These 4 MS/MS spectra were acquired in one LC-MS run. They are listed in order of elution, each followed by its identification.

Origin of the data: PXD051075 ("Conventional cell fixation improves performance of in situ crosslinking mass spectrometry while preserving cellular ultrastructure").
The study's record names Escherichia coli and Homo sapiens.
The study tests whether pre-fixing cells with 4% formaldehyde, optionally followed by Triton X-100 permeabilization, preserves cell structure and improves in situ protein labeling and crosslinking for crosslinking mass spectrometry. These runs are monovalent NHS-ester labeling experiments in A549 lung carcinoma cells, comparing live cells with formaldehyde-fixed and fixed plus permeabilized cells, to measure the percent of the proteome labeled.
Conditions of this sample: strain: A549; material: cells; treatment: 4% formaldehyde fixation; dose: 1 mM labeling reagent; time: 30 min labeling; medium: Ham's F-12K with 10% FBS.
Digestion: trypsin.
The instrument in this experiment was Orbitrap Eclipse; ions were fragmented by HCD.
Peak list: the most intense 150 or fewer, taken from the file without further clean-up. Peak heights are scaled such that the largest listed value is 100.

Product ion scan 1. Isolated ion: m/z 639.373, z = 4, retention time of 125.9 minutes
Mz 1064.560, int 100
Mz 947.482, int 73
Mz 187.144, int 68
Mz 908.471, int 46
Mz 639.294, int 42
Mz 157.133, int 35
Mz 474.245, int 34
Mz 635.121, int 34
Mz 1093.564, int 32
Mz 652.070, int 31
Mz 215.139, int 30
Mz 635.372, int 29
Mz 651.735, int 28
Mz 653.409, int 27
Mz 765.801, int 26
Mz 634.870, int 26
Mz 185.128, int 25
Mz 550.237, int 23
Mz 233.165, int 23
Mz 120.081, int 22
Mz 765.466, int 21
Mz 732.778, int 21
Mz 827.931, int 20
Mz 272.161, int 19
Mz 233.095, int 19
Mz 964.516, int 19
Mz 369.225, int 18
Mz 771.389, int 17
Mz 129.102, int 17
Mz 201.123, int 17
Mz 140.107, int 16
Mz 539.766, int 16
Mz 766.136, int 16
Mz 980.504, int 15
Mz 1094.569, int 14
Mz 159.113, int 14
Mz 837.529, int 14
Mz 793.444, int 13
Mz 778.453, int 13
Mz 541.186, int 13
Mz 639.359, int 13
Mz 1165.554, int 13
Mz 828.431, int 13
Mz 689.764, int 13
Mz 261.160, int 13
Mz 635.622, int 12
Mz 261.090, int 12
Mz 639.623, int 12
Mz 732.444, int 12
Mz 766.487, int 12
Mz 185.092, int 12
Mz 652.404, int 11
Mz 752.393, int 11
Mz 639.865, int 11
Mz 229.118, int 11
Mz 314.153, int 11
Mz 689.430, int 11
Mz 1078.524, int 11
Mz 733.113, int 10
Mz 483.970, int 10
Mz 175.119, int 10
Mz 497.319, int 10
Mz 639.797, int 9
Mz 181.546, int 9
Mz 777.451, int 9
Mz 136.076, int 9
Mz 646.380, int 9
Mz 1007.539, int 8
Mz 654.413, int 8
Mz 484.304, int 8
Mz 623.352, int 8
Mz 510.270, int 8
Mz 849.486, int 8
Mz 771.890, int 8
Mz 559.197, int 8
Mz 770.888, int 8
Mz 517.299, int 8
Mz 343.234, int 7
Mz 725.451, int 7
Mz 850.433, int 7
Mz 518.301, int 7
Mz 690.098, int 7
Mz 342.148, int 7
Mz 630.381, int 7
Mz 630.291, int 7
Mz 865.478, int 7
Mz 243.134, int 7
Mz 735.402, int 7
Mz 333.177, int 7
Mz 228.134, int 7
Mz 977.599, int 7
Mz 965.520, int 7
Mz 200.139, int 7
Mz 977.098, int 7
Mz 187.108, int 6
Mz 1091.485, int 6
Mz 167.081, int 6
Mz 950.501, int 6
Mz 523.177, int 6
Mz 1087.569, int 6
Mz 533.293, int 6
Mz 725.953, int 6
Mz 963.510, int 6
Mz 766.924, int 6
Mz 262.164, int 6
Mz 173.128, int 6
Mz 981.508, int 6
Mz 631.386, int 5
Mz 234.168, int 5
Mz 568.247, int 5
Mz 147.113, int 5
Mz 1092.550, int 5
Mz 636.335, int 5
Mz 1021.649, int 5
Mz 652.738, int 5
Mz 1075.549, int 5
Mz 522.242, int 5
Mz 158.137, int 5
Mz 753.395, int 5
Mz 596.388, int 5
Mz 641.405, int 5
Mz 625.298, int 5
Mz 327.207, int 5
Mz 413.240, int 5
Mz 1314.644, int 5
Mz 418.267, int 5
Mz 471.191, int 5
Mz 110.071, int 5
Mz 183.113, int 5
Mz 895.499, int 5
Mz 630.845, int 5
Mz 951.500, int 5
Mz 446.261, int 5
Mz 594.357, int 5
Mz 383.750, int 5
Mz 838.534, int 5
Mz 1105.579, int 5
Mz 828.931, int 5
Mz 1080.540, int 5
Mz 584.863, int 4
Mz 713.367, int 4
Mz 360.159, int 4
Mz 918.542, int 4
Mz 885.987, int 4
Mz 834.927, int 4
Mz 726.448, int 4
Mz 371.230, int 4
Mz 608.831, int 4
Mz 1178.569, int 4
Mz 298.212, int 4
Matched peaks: 110.071 (imm. H); 120.081 (imm. F); 175.119 (y1); 233.095 (a2); 261.090 (b2); 327.207 (y6++); 342.148 (b3-H2O); 360.159 (b3); 369.225 (y3); 383.750 (y7++); 471.191 (b4-H2O); 483.970 (y13+++); 484.304 (y13+++ isotope); 497.319 (y4); 584.863 (y10++); 596.388 (y5); 634.870 (prec-H2O++++); 635.121 (prec-NH3++++); 635.372 (prec-NH3++++ isotope); 635.622 (prec-NH3++++ 2nd isotope); 641.405 (y11++); 651.735 (y17+++); 652.070 (y17+++ isotope); 652.404 (y17+++ 2nd isotope); 652.738 (y17+++ 3rd isotope); 653.409 (y6); 654.413 (y6 isotope); 689.430 (y18+++); 689.764 (y18+++ isotope); 690.098 (y18+++ 2nd isotope); 725.451 (y13++); 725.953 (y13++ isotope); 726.448 (y13++ 2nd isotope); 732.444 (y19+++); 732.778 (y19+++ isotope); 733.113 (y19+++ 2nd isotope); 765.466 (y20+++); 765.801 (y20+++ isotope); 766.136 (y20+++ 2nd isotope); 766.487 (y7); 837.529 (y8); 838.534 (y8 isotope); 885.987 (b15-H2O++); 977.098 (y17++); 977.599 (y17++ isotope); 1021.649 (y9); 1087.569 (b9-H2O); 1105.579 (b9)
Putative IDs:
1. EMVELPLRHPALFK[+56.0262]AIGVKPPR, 90%
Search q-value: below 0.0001

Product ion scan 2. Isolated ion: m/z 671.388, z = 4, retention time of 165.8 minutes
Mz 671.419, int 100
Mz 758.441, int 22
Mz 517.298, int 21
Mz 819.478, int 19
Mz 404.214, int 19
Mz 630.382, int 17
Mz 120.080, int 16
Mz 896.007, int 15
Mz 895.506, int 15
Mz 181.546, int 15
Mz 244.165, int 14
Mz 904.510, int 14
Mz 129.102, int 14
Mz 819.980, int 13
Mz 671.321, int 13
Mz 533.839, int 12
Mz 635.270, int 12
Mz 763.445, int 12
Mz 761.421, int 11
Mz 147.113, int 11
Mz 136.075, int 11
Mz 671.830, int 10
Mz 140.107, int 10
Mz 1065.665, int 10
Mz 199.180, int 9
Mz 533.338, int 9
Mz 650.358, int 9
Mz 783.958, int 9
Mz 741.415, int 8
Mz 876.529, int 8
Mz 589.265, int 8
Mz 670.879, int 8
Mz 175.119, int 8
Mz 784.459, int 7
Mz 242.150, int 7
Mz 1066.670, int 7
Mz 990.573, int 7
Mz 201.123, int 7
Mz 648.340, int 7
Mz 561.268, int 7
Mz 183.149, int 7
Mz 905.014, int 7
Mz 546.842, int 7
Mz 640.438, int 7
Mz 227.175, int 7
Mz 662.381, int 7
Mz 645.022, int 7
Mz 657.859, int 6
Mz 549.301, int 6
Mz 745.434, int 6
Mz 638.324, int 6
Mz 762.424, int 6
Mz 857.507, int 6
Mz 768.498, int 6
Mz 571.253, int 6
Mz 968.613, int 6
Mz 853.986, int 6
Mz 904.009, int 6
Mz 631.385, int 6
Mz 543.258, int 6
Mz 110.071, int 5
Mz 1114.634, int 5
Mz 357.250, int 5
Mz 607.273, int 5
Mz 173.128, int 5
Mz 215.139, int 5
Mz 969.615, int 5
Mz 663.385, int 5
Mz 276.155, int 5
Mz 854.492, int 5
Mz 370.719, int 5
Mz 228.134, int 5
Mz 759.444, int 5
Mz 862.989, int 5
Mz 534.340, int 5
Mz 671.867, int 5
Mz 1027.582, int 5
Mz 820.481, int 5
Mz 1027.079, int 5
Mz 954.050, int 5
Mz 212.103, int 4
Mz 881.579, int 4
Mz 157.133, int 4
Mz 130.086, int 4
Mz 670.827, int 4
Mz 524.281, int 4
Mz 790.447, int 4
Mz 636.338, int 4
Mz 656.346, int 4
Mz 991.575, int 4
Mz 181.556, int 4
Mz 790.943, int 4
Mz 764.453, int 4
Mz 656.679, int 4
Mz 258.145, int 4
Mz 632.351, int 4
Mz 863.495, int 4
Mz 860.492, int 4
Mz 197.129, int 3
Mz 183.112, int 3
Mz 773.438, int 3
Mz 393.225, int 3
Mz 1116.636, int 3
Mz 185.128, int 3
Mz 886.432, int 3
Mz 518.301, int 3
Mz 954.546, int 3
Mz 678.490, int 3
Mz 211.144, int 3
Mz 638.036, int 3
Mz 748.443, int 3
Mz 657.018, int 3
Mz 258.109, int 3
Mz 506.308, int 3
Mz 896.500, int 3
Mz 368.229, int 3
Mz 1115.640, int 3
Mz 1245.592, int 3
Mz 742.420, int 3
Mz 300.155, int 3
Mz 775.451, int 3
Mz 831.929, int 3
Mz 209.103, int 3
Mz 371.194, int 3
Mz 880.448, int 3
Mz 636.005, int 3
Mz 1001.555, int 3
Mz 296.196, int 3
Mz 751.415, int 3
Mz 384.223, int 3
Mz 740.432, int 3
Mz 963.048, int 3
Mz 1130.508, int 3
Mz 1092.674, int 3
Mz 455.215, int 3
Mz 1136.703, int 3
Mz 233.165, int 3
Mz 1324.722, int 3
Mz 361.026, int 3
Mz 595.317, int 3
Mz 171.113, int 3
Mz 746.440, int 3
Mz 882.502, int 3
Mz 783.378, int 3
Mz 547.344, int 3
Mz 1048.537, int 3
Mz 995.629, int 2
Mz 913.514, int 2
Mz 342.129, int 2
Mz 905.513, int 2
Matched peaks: 110.071 (imm. H); 129.102 (y1-H2O); 130.086 (y1-NH3); 147.113 (y1); 157.133 (IA-CO internal); 171.113 (LG internal); 173.128 (SL-CO internal); 183.112 (SL-H2O internal); 185.128 (IA internal); 199.180 (a2); 201.123 (SL internal); 209.103 (AH internal); 227.175 (b2); 228.134 (LN internal); 242.150 (QI internal); 258.109 (GAE internal); 258.145 (y2-H2O); 276.155 (y2); 370.719 (y7-H2O++); 371.194 (LGAE internal); 393.225 (AK[+56.0262]H internal); 404.214 (y4); 506.308 (b5); 517.298 (y5); 518.301 (y5 isotope); 630.382 (y6); 631.385 (y6 isotope); 632.351 (b7-H2O); 650.358 (b7); 740.432 (y7-H2O); 741.415 (y7-NH3); 742.420 (y7-NH3 isotope); 745.434 (b8-H2O); 746.440 (b8-H2O isotope); 748.443 (b14++); 758.441 (y7); 759.444 (y7 isotope); 763.445 (b8); 764.453 (b8 isotope); 775.451 (b15-NH3++); 783.958 (b15++); 784.459 (b15++ isotope); 790.447 (y15++); 790.943 (y15++ isotope); 819.478 (b16++); 819.980 (b16++ isotope); 820.481 (b16++ 2nd isotope); 853.986 (b17-H2O++); 854.492 (b17-H2O++ isotope); 857.507 (y8); 862.989 (b17++); 863.495 (b17++ isotope); 876.529 (b9); 904.009 (y17++); 904.510 (b18-H2O++); 905.014 (b18-H2O++ isotope); 905.513 (b18-H2O++ 2nd isotope); 913.514 (b18++); 954.050 (b19-H2O++); 954.546 (b19-H2O++ isotope); 963.048 (b19++); 990.573 (b10); 991.575 (b10 isotope); 1027.079 (b20++); 1027.582 (b20++ isotope); 1324.722 (y13)
Putative IDs:
1. LIAHAGSLLNLAK[+56.0262]HAASTVQILGAEK, 85%
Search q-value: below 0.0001

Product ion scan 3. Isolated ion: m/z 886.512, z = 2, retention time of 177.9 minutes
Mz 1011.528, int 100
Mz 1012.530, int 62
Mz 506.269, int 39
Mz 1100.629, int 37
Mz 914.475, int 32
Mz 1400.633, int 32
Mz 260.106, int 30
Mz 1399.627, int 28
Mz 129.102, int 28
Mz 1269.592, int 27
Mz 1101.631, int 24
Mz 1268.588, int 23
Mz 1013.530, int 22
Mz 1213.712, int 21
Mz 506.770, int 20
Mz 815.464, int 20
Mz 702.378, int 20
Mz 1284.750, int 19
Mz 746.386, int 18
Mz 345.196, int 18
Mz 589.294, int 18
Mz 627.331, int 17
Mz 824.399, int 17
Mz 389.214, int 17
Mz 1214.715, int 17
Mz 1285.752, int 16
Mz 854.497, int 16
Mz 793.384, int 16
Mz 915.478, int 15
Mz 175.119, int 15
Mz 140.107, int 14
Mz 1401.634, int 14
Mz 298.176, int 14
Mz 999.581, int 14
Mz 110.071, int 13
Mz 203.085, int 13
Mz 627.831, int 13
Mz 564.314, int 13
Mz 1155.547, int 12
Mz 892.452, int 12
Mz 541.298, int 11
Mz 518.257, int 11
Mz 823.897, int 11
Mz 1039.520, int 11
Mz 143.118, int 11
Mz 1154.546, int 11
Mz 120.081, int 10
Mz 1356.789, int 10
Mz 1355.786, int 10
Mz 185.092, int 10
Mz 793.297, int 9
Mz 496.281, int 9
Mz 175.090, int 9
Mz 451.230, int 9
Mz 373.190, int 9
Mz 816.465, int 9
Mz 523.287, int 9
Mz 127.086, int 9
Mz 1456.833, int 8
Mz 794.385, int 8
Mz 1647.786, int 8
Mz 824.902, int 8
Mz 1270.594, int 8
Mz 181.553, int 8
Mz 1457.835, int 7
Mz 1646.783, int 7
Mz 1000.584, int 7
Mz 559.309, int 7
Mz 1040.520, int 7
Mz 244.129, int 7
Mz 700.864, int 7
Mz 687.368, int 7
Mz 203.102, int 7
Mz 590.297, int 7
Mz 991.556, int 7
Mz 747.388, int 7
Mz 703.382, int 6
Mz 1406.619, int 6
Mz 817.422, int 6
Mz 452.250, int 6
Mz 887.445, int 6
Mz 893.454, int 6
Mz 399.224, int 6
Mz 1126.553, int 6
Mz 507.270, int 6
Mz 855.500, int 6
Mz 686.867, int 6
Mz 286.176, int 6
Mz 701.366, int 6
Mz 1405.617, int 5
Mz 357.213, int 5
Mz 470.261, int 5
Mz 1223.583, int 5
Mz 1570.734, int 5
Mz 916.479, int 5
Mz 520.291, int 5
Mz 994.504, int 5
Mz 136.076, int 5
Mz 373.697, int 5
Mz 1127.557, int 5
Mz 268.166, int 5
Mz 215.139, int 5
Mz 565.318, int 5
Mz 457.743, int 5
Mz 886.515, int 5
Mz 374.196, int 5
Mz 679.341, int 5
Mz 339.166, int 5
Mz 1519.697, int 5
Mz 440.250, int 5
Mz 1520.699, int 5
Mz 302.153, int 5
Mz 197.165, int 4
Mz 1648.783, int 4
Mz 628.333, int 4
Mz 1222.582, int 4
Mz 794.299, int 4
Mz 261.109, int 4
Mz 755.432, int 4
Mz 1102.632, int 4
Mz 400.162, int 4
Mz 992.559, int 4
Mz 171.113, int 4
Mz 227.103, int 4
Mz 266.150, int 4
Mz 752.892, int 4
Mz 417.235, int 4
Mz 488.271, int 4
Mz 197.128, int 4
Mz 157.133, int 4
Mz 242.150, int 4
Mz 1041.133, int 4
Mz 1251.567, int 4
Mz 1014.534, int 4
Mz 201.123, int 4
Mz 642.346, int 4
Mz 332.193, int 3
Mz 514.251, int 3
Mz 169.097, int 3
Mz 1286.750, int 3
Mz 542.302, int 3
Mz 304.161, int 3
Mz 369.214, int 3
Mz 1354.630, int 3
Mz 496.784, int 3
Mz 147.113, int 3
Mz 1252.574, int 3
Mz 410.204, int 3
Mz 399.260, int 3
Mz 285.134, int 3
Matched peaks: 129.102 (y1-H2O); 147.113 (y1); 185.092 (b2-H2O); 201.123 (y2-NH3); 203.102 (b2); 244.129 (TAA internal); 268.166 (LTA-H2O internal); 286.176 (LTA internal); 298.176 (b3-H2O); 332.193 (y4); 357.213 (LTAA internal); 389.214 (y5); 399.224 (b4-H2O); 399.260 (ITK[+56.0262] internal); 417.235 (b4); 470.261 (b5-H2O); 488.271 (b5); 518.257 (y6); 541.298 (b6-H2O); 542.302 (b6-H2O isotope); 559.309 (b6); 589.294 (y7); 590.297 (y7 isotope); 702.378 (y8); 703.382 (y8 isotope); 755.432 (b8-H2O); 815.464 (y9); 816.465 (y9 isotope); 886.515 (prec++); 999.581 (y10); 1000.584 (y10 isotope); 1100.629 (y11); 1101.631 (y11 isotope); 1102.632 (y11 2nd isotope); 1213.712 (y12); 1214.715 (y12 isotope); 1284.750 (y13); 1285.752 (y13 isotope); 1286.750 (y13 2nd isotope); 1355.786 (y14); 1356.789 (y14 isotope); 1456.833 (y15); 1457.835 (y15 isotope)
Putative IDs:
1. TTLTAAITK[+56.0262]ILAEGGGAK, 90%
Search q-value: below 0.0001

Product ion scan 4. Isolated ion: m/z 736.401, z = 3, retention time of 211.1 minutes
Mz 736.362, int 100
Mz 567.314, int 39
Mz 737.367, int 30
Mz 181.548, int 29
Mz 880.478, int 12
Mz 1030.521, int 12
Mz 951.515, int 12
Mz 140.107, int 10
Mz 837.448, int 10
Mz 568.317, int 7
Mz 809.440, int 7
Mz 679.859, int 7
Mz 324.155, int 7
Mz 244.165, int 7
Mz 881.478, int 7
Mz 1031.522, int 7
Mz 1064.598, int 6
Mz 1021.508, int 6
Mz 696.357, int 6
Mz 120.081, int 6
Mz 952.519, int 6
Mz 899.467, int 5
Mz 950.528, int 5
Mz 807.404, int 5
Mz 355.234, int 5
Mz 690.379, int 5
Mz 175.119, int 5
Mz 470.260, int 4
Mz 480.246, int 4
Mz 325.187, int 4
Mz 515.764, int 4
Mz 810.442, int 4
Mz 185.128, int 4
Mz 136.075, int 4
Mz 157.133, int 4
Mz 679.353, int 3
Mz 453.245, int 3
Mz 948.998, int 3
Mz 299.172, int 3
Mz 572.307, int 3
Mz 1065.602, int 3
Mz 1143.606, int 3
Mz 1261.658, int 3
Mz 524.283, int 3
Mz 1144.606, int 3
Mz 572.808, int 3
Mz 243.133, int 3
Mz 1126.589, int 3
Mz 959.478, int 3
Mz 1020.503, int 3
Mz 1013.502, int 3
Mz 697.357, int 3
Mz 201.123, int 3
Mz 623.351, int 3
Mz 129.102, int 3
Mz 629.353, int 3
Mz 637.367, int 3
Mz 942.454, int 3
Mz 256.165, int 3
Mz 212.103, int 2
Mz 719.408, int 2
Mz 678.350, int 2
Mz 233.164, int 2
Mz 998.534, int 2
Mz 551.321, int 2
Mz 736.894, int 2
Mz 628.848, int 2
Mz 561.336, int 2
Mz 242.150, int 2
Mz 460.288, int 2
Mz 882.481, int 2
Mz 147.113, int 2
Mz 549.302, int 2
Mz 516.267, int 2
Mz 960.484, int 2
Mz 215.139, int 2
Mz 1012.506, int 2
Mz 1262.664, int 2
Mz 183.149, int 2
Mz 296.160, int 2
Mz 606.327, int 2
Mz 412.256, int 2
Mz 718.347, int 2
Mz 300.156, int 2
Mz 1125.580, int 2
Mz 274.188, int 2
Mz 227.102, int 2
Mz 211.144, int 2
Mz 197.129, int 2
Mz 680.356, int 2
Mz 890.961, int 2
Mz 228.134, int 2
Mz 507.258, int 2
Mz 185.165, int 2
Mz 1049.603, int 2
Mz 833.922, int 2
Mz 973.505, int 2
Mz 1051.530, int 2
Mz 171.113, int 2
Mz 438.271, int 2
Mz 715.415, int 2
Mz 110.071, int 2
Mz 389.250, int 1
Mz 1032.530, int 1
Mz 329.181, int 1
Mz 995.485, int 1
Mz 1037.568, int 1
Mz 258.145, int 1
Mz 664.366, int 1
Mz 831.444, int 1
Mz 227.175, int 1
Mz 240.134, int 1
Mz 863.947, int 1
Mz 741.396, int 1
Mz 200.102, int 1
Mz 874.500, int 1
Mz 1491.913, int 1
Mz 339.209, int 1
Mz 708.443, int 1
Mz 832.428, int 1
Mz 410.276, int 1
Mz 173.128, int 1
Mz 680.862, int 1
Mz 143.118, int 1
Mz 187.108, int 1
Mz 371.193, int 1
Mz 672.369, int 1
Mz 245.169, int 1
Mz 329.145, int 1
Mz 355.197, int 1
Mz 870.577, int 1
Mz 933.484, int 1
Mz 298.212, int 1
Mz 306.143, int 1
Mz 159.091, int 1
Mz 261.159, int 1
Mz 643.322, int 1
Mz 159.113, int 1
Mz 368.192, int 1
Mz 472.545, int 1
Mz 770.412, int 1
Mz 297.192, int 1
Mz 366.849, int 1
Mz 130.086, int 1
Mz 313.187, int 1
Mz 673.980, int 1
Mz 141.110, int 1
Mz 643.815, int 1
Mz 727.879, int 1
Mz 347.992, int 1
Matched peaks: 120.081 (imm. F); 129.102 (y1-H2O); 130.086 (y1-NH3); 143.118 (a2); 147.113 (y1); 157.133 (AI-CO internal); 171.113 (b2); 185.128 (AI internal); 187.108 (y3++); 215.139 (LE-CO internal); 227.102 (EP internal); 227.175 (IL internal); 243.133 (LE internal); 244.165 (y2); 245.169 (y2 isotope); 256.165 (LAA internal); 298.212 (LK[+56.0262] internal); 299.172 (K[+56.0262]N internal); 306.143 (EPP-H2O internal); 324.155 (EPP internal); 355.197 (y3-H2O); 355.234 (b3); 412.256 (LK[+56.0262]N internal); 470.260 (y4); 480.246 (b8++); 515.764 (b9++); 516.267 (b9++ isotope); 549.302 (y5-H2O); 551.321 (b5-NH3); 567.314 (y5); 568.317 (y5 isotope); 572.307 (b10++); 572.808 (b10++ isotope); 628.848 (b11++); 629.353 (b11++ isotope); 664.366 (b12++); 678.350 (y6-H2O); 696.357 (y6); 697.357 (y6 isotope); 715.415 (b6); 809.440 (y7); 810.442 (y7 isotope); 880.478 (y8); 881.478 (y8 isotope); 882.481 (y8 2nd isotope); 942.454 (b8-NH3); 951.515 (y9); 952.519 (y9 isotope); 959.478 (b8); 960.484 (b8 isotope); 1012.506 (b9-H2O); 1013.502 (b9-NH3); 1030.521 (b9); 1031.522 (b9 isotope); 1032.530 (b9 2nd isotope); 1064.598 (y10); 1065.602 (y10 isotope); 1126.589 (b10-NH3); 1143.606 (b10); 1144.606 (b10 isotope)
Putative IDs:
1. GLK[+56.0262]NVFDEAILAALEPPEPK, 85%
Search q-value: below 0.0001